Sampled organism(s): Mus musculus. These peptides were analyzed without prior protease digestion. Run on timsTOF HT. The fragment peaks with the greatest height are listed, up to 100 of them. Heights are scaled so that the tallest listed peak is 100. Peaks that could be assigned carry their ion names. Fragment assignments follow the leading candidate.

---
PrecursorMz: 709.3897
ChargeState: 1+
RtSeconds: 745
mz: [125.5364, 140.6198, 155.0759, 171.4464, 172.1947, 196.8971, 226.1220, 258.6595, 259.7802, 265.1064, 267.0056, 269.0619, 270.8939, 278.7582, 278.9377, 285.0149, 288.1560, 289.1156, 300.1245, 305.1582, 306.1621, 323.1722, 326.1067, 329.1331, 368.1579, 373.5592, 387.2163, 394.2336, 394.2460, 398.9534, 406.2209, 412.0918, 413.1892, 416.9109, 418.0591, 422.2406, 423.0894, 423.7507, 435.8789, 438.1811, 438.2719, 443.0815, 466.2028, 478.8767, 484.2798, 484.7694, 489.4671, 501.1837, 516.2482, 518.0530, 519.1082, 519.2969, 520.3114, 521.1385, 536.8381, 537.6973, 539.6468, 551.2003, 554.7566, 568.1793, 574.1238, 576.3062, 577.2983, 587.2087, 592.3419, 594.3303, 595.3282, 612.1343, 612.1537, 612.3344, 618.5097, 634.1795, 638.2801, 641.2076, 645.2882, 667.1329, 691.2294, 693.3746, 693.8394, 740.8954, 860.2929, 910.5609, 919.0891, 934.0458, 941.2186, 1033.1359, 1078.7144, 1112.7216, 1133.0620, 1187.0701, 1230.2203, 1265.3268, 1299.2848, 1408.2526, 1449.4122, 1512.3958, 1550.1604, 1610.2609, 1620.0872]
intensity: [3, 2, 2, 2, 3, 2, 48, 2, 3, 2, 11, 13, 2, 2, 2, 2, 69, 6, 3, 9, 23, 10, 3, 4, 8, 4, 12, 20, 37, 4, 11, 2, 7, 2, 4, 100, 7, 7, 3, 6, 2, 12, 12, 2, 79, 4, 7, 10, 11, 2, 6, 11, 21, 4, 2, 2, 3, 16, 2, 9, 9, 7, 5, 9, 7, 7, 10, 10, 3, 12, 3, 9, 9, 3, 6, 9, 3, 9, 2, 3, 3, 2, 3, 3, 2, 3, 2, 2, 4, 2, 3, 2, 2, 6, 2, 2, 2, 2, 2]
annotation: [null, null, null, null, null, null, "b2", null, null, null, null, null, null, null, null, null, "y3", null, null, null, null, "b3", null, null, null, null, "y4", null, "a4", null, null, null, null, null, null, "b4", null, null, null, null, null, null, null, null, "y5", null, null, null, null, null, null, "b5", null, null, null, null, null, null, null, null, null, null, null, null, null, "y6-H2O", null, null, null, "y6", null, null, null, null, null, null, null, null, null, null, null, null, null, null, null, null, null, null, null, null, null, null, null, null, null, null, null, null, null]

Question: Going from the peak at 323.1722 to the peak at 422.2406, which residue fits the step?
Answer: A residue mass of 99.0684, that of valine (V), matches the observed gap of 99.0684.

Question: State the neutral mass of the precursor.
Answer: Neutral mass: 708.382 Da; formula: (m/z − 1.00728) × 1.

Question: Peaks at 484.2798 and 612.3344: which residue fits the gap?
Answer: With a residue mass of 128.0586, glutamine (Q) matches the gap of 128.0546.

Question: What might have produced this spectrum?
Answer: PQPVPTA
P(correct): 0.85

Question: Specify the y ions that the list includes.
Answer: y3, y4, y5 and y6.

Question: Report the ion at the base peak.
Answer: The peak at m/z 422.2406 is the ion b4, which here means the first 4 residues (PQPV), charge 1+.